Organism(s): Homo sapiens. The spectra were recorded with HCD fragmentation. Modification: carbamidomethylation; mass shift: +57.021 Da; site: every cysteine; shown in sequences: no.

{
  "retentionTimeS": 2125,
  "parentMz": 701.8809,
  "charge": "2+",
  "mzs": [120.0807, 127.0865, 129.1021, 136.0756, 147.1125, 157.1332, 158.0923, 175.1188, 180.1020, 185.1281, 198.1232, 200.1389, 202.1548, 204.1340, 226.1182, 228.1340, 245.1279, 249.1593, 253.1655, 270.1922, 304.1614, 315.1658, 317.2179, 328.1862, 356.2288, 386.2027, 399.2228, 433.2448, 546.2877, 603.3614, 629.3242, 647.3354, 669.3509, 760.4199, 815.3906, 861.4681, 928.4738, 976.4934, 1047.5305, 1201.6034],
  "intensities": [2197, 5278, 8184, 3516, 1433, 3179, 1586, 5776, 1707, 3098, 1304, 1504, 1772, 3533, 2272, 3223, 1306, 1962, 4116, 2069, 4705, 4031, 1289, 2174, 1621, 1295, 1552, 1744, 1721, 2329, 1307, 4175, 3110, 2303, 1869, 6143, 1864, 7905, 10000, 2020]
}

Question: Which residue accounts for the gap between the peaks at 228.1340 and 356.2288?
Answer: The gap amounts to 128.0948; the matching residue is lysine (K) at residue mass 128.0950.

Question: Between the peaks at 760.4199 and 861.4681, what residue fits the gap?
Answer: It works out to 101.0482, which fits threonine (T) (residue mass 101.0477).

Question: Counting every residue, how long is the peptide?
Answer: 12 residues.

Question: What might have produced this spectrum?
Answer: [Carbamyl]-IAKADTLTLEER
Conf.: 0.99

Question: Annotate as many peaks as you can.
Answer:
129.10 → a(1)
158.09 → y(1)-NH3
175.12 → y(1)
200.14 → a(2)
228.13 → b(2)
304.16 → y(2)
315.17 → internal KAD
356.23 → b(3)
386.20 → internal AKAD
546.29 → y(4)
629.32 → y(5)-H2O
647.34 → y(5)
760.42 → y(6)
861.47 → y(7)
976.49 → y(8)
1047.53 → y(9)

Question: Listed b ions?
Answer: b2 and b3.

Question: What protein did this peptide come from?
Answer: Septin-9 (SEPTIN9, Q9UHD8), residues 443 to 454.

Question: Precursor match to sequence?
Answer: The computed m/z is 701.8805; the error is therefore +0.6 ppm.